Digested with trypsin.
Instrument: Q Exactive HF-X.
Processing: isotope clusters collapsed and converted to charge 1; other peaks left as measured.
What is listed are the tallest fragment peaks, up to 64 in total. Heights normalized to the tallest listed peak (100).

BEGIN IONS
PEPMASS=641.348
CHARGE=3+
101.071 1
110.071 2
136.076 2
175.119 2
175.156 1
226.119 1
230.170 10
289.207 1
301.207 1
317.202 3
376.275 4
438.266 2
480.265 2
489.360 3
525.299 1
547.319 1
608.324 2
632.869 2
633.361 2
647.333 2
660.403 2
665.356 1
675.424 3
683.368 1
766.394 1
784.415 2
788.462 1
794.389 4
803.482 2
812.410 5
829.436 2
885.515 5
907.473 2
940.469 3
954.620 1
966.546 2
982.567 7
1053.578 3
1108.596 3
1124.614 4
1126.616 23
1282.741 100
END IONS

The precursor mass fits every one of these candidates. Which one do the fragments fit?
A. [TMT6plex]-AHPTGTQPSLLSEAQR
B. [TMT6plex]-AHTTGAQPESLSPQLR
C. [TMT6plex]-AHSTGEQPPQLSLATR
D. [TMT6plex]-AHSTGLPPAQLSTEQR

[TMT6plex]-AHSTGEQPPQLSLATR, labeled C.

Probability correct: 99%
Peak identities: 101.071 [imm(Q)] | 110.071 [imm(H)] | 175.119 [y1+] | 230.170 [whole tag] | 301.207 [b1+] | 438.266 [b2+] | 525.299 [b3+] | 547.319 [y5+] | 660.403 [y6+] | 665.356 [b5-H2O+] | 683.368 [b5+] | 784.415 [a6+] | 788.462 [y7+] | 812.410 [b6+] | 885.515 [y8+] | 940.469 [b7+] | 982.567 [y9+]